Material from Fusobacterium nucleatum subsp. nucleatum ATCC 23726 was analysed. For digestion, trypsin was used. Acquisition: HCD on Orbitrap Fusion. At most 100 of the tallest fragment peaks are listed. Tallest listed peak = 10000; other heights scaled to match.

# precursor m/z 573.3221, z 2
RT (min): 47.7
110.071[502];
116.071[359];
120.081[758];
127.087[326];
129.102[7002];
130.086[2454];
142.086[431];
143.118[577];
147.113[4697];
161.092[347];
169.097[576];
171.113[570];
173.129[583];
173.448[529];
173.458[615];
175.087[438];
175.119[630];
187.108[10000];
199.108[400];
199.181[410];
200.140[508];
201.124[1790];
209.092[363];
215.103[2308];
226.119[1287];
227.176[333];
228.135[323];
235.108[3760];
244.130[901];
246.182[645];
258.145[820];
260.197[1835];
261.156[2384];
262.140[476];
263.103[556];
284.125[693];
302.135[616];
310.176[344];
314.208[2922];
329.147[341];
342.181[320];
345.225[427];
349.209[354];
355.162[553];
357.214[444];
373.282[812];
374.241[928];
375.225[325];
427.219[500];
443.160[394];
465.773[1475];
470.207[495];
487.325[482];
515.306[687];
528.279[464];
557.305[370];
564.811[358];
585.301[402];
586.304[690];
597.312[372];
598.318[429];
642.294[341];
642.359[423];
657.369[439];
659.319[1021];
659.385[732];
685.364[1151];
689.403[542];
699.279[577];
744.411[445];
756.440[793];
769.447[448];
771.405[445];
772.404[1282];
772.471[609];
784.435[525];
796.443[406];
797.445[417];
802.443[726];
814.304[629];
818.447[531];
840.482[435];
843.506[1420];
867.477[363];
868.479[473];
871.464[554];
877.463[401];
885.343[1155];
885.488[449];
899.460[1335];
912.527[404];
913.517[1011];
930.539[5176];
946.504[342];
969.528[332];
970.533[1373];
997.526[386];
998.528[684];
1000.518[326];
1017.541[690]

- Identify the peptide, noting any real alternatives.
  KAQEAMLLNK (secure, 99%)

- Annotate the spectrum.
  129.102 → y1-H2O+
147.113 → y1+
130.086 → y1-NH3+
261.156 → y2+
772.404 → b7+
659.319 → b6+
374.241 → y3+
244.130 → y2-NH3+
1017.541 → y9+
689.403 → y6+
818.447 → y7+
200.140 → b2+
487.325 → y4+
528.279 → b5+
885.488 → b8+
744.411 → a7+
357.214 → y3-NH3+
867.477 → b8-H2O+
564.811 → p-NH3++
946.504 → y8+
329.147 → internal AQE
642.294 → b6-NH3+
1000.518 → y9-NH3+
Likely also present: DVSAIREQVK [z=2] - b2+ 215.103, y2+ 246.182, b3+ 302.135, b6+ 642.359, y5+ 659.385, b7+ 771.405, y6+ 772.471, y7+ 843.506, b8+ 899.460, y8+ 930.539, b9+ 998.528